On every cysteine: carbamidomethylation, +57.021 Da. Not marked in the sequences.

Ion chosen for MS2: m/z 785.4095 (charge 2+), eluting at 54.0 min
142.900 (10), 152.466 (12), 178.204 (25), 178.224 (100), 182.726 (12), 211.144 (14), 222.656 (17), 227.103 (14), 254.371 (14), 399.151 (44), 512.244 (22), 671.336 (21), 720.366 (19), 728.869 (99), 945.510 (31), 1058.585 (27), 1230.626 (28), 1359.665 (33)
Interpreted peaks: 945.510 = y7 | 1058.585 = y8 | 1230.626 = y10 | 1359.665 = y11 | 728.869 = y12++ | 211.144 = b2 | 512.244 = b5 | 671.336 = y11-H2O++ | 720.366 = y12-NH3++ | 227.103 = int. PE | 399.151 = int. PEGD
Best hit: LPEGDLGK(gg)EIEQK [leaning]; else LPEGDLGKEIEQK(gg) [doubtful]

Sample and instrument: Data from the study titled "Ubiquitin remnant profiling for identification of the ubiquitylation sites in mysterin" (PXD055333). Organism: Homo sapiens. Sample details: strain: HEK293T; material: cells; genotype: mysterin ATPase mutant (K2426A/K2775A) overexpression; extract: K-ε-GG ubiquitin remnant peptide enrichment. The protease here was trypsin. Data were collected with HCD fragmentation on Orbitrap Fusion Lumos.